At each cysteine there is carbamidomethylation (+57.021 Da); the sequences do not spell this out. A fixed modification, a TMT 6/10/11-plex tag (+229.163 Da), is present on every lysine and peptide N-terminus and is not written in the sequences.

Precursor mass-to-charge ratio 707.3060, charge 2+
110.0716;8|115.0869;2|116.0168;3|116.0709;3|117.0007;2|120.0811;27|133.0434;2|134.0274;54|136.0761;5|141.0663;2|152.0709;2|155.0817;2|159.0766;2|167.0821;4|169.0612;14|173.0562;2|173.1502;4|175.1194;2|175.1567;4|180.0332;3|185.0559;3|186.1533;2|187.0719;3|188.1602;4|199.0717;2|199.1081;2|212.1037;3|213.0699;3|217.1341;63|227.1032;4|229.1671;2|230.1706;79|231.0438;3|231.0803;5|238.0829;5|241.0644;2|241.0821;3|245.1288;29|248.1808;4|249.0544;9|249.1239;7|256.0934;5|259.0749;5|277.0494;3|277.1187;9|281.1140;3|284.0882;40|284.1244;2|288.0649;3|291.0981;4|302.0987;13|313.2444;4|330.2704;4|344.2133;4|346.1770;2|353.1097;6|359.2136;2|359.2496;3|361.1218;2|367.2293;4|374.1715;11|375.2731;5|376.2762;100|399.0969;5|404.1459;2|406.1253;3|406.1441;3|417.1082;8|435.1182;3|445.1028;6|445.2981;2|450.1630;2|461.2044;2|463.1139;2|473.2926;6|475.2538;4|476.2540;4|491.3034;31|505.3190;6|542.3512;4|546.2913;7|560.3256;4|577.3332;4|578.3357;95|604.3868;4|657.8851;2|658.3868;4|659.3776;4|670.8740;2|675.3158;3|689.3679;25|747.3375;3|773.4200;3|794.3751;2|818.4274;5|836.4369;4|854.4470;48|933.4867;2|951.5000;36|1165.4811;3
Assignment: T[+79.9663]S[+79.9663]Q[+0.9840]ESDK (60%); alternatively T[+79.9663]S[+79.9663]QESDK via the M+1 peak (20%); alternatively T[+79.9663]SQ[+0.9840]ES[+79.9663]DK (10%); alternatively TS[+79.9663]Q[+0.9840]ES[+79.9663]DK (5%)
Protein: Alpha-protein kinase 3 (Alpk3, Q924C5)
Position in protein: 1089-1095
Species: Mus musculus
Ions assigned for the first candidate: 230.1706 cleaved tag; 359.2496 y1-NH3+; 376.2762 y1+; 473.2926 y2-H2O+; 491.3034 y2+; 560.3256 y3-H2O+; 578.3357 y3+; 689.3679 y4-H2O+; 818.4274 y5-H2O+; 836.4369 y5+

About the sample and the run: Sample origin: Mus musculus. Experimental condition: strain: C57BL/6J; material: pancreatic islets.